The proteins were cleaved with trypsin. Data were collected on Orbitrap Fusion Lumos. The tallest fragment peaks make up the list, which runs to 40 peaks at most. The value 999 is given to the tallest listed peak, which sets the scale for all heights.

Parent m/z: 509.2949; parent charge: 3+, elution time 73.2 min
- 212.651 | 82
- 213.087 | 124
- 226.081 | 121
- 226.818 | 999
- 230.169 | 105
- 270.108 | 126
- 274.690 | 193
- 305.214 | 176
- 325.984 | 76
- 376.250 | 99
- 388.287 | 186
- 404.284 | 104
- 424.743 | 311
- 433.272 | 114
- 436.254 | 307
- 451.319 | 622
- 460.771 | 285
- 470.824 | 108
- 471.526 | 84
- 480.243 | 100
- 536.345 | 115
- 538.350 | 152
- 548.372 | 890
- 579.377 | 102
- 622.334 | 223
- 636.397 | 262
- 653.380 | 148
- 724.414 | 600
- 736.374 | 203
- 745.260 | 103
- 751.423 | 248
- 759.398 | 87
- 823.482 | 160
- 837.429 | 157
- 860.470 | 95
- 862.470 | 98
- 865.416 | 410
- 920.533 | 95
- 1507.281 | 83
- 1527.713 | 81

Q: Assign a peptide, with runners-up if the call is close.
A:
1) [TMTpro]-MWNELPK[TMTpro] [almost certain]

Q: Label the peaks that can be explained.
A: y1 +K[TMTpro] 451.32, y2 +P 548.37, y2^2 274.69, b1 +[TMTpro]-M 436.25, b2 +W 622.33, b3 +N 736.37, b4 +E 865.42, intact tag 305.21

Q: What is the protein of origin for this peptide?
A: Glycerol-3-phosphate transporter (glpT, Q6ML66), residues 474 to 480.

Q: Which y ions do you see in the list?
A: y1 and y2.